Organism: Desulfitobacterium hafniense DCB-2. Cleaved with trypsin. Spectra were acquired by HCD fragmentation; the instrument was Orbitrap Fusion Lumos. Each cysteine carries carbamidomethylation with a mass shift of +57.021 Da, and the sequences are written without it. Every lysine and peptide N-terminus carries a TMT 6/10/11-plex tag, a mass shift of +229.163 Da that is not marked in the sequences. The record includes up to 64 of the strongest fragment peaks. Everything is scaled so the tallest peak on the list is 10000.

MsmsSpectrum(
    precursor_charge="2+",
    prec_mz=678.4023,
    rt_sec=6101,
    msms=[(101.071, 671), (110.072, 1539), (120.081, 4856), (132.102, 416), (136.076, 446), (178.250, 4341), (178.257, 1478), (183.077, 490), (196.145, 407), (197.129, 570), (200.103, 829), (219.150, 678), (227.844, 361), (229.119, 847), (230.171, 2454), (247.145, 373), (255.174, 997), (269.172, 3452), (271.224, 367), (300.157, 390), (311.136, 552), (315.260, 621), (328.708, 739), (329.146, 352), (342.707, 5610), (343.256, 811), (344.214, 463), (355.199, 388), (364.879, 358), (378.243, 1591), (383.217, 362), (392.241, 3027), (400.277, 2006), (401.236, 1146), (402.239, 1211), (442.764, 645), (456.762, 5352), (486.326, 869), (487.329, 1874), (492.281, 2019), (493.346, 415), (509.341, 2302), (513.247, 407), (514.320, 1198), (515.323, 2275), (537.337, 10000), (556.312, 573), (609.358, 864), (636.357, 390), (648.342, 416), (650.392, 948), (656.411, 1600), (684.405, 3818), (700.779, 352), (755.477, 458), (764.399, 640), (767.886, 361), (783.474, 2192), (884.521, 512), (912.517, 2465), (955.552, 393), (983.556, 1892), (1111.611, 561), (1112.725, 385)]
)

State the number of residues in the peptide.
Its length is 10 residues.

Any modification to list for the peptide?
No modifications to list.

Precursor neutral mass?
Result 1354.790 Da; calc: (m/z − 1.00728) × 2.

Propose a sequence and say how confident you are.
IGHFVEAQIL (99%)

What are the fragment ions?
{"imm. Q": 101.071, "imm. H": 110.072, "imm. F": 120.081, "y1": 132.102, "internal-AQ": 200.103, "internal-FV-CO": 219.150, "internal-VE": 229.119, "cleaved tag": 230.171, "internal-FV": 247.145, "internal-VEA": 300.157, "internal-EAQ-H2O": 311.136, "a1": 315.260, "internal-EAQ": 329.146, "b1": 343.256, "b5^2": 392.241, "b2": 400.277, "b6^2": 456.762, "b7^2": 492.281, "a3": 509.341, "internal-HFVE": 513.247, "b3": 537.337, "b8^2": 556.312, "a4": 656.411, "b4": 684.405, "a5": 755.477, "b5": 783.474, "a6": 884.521, "b6": 912.517, "b7": 983.556, "b8": 1111.611}

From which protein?
Pyridoxal 5'-phosphate synthase subunit PdxS (pdxS, B8FZR3), residues 83 to 92.